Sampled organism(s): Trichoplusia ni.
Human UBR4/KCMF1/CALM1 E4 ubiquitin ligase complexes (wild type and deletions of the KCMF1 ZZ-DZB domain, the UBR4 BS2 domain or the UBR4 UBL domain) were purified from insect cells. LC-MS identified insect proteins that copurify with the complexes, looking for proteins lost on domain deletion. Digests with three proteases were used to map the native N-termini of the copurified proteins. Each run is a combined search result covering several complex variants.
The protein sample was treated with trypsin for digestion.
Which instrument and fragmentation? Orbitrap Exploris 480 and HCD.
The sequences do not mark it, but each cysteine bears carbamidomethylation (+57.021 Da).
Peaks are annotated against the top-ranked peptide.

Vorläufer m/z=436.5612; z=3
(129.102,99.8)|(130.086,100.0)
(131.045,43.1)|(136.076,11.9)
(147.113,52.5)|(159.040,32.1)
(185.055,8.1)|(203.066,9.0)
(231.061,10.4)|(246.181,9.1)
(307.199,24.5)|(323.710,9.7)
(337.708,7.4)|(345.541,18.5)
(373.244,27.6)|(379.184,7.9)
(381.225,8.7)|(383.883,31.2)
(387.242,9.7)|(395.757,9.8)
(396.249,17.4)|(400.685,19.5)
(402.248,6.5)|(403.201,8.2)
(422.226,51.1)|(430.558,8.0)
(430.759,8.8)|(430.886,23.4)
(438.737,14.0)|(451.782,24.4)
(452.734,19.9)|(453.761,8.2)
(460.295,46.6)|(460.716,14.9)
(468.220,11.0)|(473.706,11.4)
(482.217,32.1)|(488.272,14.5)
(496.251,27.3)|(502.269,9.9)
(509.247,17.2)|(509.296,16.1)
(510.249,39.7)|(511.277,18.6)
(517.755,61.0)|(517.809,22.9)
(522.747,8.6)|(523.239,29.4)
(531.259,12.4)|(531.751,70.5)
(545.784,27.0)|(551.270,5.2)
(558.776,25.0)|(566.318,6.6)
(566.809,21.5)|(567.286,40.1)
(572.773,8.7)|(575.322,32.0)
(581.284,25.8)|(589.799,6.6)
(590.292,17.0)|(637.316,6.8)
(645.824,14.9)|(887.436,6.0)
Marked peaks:
y1-NH3 130.086
y1-H2O 129.102
b8++ 531.751
y1 147.113
y7++ 460.295
a1 131.045
b1 159.040
b7++ 482.217
y9++ 575.322
y9+++ 383.883
b8-NH3++ 523.239
b9++ 581.284
y7+++ 307.199
y7-NH3++ 451.782
p-NH3+++ 430.886
y8++ 517.809
y9-NH3++ 566.809
b6++ 400.685
y8+++ 345.541
y8-NH3++ 509.296
immonium Y 136.076
b7-NH3++ 473.706
internal-DD 231.061
y2 246.181
internal-DD-CO 203.066
b9-NH3++ 572.773
b8-H2O++ 522.747
p-H2O+++ 430.558
y9-H2O++ 566.318
y6-NH3++ 402.248
Top candidate: [+43.0058]-DDDVRRYVVK (confidence 0.90)
Modifications: carbamylation on the N-terminus | Elemental formula: C55H90N18O19 | Error: -0.9 ppm | Matched intensity: 59% | Protein match: 40S ribosomal protein S6 (LOC113503306, A0A7E5WJQ8) | Organism: Trichoplusia ni | Precursor neutral mass: 1306.662 Da | Residues the ladder does not order: V4-R6